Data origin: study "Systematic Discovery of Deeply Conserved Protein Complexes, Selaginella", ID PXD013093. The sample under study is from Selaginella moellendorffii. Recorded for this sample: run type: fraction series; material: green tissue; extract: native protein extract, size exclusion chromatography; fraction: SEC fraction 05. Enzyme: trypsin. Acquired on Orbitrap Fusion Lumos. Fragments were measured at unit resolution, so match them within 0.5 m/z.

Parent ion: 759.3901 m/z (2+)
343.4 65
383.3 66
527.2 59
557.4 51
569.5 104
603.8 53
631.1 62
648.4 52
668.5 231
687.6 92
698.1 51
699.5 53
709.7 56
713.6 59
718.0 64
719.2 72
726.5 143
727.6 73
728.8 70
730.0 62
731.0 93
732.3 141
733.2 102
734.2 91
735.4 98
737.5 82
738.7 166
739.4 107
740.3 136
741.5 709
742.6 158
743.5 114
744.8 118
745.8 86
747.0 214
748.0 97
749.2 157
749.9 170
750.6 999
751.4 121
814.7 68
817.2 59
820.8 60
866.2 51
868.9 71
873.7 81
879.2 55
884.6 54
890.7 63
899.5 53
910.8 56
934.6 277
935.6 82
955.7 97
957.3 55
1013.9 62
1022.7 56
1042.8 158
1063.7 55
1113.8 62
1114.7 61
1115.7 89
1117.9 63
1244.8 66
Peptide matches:
* EQFASSTVVSVAHR	99%
Modifications: none
Formula: C65H104N20O22
Mass error: +1.5 ppm
Explained intensity: 25%
Order not fixed by the main ion series: E1-Q2, S6-V8, S10-V11, A12-R14
Fragment assignments:
mz,ion
750.6,prec-H2O 2+
668.5,y6
1042.8,y10
569.5,y5
955.7,y9
383.3,y3
631.1,y12 2+
1113.8,y11
557.4,y11 2+